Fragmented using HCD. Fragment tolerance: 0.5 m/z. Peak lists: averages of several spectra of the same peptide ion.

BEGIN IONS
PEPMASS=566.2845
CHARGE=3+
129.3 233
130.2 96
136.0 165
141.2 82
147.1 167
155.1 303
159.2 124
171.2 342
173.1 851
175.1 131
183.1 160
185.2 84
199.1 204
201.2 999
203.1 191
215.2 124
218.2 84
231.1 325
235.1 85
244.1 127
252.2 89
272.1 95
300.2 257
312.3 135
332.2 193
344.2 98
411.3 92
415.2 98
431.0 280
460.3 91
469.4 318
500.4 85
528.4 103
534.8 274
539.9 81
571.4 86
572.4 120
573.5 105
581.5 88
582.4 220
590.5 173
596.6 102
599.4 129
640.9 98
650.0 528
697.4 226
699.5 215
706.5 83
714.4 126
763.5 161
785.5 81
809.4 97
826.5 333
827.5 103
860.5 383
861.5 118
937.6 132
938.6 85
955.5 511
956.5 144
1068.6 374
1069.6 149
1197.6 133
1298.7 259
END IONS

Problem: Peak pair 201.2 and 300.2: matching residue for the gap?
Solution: The separation is 99.0, consistent with valine (V) at residue mass 99.1.

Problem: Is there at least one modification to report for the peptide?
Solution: None to report.

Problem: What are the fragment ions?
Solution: 147.1 [y1 +K], 218.2 [y2 +A], 332.2 [y3 +N], 469.4 [y4 +H], 582.4 [y5 +L], 697.4 [y6 +D], 826.5 [y7 +E], 955.5 [y8 +E], 1068.6 [y9 +L], 534.8 [y9^2], 1197.6 [y10 +E], 599.4 [y10^2], 1298.7 [y11 +T], 650.0 [y11^2], 699.5 [y12^2 +V], 201.2 [b2 +AE], 300.2 [b3 +V], 500.4 [b5 +VT], 809.4 [y7-NH3], 590.5 [y10-H2O^2], 183.1 [b2-H2O], 173.1 [a2], 272.1 [a3], 827.5 [y7 isotope], 956.5 [y8 isotope], 1069.6 [y9 isotope]

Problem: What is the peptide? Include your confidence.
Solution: AEVVTELEEDLHNAK
Assignment confidence: 99%

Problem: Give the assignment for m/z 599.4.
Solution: The annotation at m/z 599.4 is y10^2, which stands for the last 10 residues (ELEEDLHNAK), charge 2+.

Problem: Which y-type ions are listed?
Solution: y1, y2, y3, y4, y5, y6, y7, y8, y9, y10, y11 and y12.

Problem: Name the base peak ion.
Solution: What appears at m/z 201.2 is b2, namely the first 2 residues (AE), charge 1+.